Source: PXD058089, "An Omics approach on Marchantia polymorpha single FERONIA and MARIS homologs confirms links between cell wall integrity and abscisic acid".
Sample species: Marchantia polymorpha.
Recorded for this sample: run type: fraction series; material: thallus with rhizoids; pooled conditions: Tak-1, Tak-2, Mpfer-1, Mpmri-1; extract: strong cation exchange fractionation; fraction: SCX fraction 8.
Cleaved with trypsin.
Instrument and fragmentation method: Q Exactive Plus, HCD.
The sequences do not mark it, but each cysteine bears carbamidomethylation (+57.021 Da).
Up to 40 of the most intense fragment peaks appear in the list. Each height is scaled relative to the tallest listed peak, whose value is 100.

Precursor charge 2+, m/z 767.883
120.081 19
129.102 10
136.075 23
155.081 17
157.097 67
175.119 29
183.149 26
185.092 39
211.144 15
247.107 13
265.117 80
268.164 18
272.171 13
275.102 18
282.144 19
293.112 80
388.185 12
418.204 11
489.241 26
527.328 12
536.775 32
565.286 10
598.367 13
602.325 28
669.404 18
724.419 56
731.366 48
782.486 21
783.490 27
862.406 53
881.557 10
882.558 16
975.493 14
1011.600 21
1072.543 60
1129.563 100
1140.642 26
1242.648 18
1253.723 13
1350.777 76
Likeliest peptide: EYIGPLMELAQDR [99%]
PTMs: none; Theoretical neutral mass: 1533.7497 Da; Intensity explained: 60%
Peak annotations: {"y10": 1129.563, "a2": 265.117, "b2": 293.112, "y9": 1072.543, "y7": 862.406, "y6": 731.366, "y9 2+": 536.775, "y1": 175.119, "y5": 602.325, "internal PL-CO": 183.149, "y4": 489.241, "Imm-Y": 136.075, "b2-H2O": 275.102, "y11": 1242.648, "internal IGP": 268.164, "internal GP": 155.081, "internal PL": 211.144, "y8": 975.493, "b3-H2O": 388.185, "y3": 418.204, "y10 2+": 565.286}
Apparently also in the isolation window: SPPIEEVIAAGVVPR, 2+, precursor 767.44. Ions: b2 185.092, y2 272.171, b3 282.144, y5 527.328, y6 598.367, y7 669.404, y8 782.486, y9 881.557